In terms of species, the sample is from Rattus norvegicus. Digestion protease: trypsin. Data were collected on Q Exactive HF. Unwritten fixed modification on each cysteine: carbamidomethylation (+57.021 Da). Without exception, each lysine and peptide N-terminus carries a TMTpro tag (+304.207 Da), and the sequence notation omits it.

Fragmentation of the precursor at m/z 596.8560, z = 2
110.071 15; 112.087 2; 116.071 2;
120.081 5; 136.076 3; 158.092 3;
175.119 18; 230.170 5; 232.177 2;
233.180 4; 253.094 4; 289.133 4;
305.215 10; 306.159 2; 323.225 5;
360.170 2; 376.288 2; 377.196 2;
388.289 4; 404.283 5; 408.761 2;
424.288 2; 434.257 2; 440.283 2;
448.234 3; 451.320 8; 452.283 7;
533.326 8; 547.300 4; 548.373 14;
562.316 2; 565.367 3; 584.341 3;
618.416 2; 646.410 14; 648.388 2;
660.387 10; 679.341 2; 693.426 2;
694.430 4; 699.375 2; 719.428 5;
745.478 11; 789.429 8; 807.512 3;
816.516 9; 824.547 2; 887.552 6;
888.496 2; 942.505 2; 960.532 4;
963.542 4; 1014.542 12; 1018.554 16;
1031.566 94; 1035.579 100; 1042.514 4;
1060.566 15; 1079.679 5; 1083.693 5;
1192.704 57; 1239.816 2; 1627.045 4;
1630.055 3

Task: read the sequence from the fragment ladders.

For precursor m/z 596.8560 and charge 2+: neutral mass 1191.697 Da.

y ladder (C-terminus first), start = water + proton (19.018):
y1 175.119: +156.101 = R
y2 306.159: +131.040 = M
y3 377.196: +71.037 = A
y4 448.234: +71.038 = A
y5 547.300: +99.066 = V
y6 660.387: +113.087 = L/I
y7 789.429: +129.042 = E
Final y -> MH+: 403.28 = V with the terminal +304.21

b ions in order from the N-terminus, measured from a proton (1.007):
b1 404.283: +403.276 = V with the terminal +304.21
b2 533.326: +129.043 = E
b3 646.410: +113.084 = L/I
b4 745.478: +99.068 = V
b5 816.516: +71.038 = A
b6 887.552: +71.036 = A
Step from the last b ion to MH+ less water: 287.14 = a gap (could be M + R, or T + W, in either order)

VEIVAAMR is the matched peptide, and its calculated mass is 1191.697 Da. Telling L from I takes more than these masses.

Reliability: very high
Peak assignments:
* 112.087 = imm. R-NH3
* 158.092 = y1-NH3+
* 175.119 = y1+
* 289.133 = y2-NH3+
* 305.215 = tag ion
* 306.159 = y2+
* 360.170 = y3-NH3+
* 376.288 = a1+
* 377.196 = y3+
* 404.283 = b1+
* 448.234 = y4+
* 533.326 = b2+
* 547.300 = y5+
* 618.416 = a3+
* 646.410 = b3+
* 660.387 = y6+
* 745.478 = b4+
* 789.429 = y7+
* 816.516 = b5+
* 887.552 = b6+
* 1192.704 = p+